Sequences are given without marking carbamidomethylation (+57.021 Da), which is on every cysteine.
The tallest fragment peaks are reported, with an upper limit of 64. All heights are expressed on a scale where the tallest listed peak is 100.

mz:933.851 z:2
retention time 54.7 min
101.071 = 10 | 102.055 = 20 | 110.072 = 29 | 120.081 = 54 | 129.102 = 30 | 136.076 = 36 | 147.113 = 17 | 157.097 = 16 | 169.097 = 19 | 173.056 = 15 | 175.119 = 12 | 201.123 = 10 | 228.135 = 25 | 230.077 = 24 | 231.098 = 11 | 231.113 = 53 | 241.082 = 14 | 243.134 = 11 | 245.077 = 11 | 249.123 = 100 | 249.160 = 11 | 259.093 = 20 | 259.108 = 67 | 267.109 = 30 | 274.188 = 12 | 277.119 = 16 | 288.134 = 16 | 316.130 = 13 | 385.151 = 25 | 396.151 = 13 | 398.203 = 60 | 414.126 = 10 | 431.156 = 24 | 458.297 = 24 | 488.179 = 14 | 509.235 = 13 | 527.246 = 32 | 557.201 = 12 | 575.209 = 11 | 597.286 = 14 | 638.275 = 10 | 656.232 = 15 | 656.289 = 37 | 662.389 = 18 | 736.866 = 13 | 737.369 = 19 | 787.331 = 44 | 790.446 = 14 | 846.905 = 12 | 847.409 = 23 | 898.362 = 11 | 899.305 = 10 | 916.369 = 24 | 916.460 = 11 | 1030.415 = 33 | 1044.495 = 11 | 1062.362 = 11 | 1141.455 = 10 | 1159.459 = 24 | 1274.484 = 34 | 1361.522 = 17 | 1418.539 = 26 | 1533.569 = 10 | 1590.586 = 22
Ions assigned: y3 +HEL = 398.203 | y4 +E = 527.246 | y5 +E = 656.289 | y6 +M = 787.331 | y7 +E = 916.369 | y8 +N = 1030.415 | y9 +E = 1159.459 | y10 +D = 1274.484 | y11 +S = 1361.522 | y12 +G = 1418.539 | y13 +D = 1533.569 | y14 +G = 1590.586 | b2 +EF = 277.119 | y2-H2O = 243.134 | y4-H2O = 509.235 | y5-H2O = 638.275 | y7-H2O = 898.362 | y9-H2O = 1141.455 | b2-H2O = 259.108 | b3-H2O = 316.130 | b4-H2O = 431.156 | b5-H2O = 488.179 | b6-H2O = 575.209 | b10-H2O = 1062.362 | a1 = 102.055 | a2 = 249.123 | internal GD = 173.056 | internal GDG = 230.077 | internal EE-CO = 231.098 | internal EE-H2O = 241.082 | internal DE = 245.077 | internal EE = 259.093 | internal EH = 267.109 | internal EEH = 396.151 | H immonium = 110.072 | F immonium = 120.081
Shortlist:
  EFGDGSDENEMEEHEL (firm)
Chemical formula: C75H107N19O35S; Calculated mass: 1865.6898 Da; Explained intensity: 65%; Bond coverage: 12 of 15; From protein: DnaJ homolog subfamily C member 21 (DNAJC21, Q5F1R6); Protein positions: 278-293; Neutral mass: 1865.687 Da; Residues the ladder does not order: E1-F2, H14-L16

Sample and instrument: The sample under study is from Homo sapiens. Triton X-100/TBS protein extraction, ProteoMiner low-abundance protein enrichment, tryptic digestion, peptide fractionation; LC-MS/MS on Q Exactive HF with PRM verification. Sample details: material: bladder tissue; method: LC-MS/MS, Q Exactive HF. Precursor fragmentation: HCD.